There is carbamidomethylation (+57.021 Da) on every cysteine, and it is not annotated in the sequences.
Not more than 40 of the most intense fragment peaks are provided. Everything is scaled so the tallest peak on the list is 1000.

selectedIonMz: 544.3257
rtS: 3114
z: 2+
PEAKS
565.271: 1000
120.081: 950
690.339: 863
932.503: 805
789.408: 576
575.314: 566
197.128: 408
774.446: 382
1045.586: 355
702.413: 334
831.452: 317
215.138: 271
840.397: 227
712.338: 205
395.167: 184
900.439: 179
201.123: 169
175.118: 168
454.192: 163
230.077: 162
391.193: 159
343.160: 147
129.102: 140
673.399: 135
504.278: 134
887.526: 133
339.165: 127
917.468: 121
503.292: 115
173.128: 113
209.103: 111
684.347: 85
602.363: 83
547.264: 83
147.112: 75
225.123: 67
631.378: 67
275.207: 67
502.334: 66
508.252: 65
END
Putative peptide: SLITAVGITGR
Confidence: 90%
Also possible: none
Modified residues: none | Molecular formula: C47H86N14O15 | Theoretical neutral mass: 1086.6397 Da | Error: -2.6 ppm | Explained intensity: 13% | Bond coverage: 6 of 10 | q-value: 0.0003 | Protein: Putative phospholipase A-2-activating protein (A0A3Q0KCV0) | Residues: 685-695 | Taxon: Schistosoma mansoni | Measured neutral mass: 1086.637 Da
Peak assignments: 173.128 a2, 175.118 y1, 201.123 b2, 503.292 y5, 602.363 y6, 673.399 y7, 774.446 y8, 887.526 y9
Looks chimeric with: HAADLGFQVDALSER [z=3] - 209.103 b2, 391.193 y3, 395.167 b4, 504.278 y4, 508.252 b5, 565.271 b6, 575.314 y5, 690.339 y6, 712.338 b7, 789.408 y7, 840.397 b8, 917.468 y8

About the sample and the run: The sample under study is from Schistosoma mansoni. Sample conditions: material: esophageal fragment of adult worm; time: adult, 45 days after mouse infection. The digesting enzyme was trypsin. Data acquired on Q Exactive HF.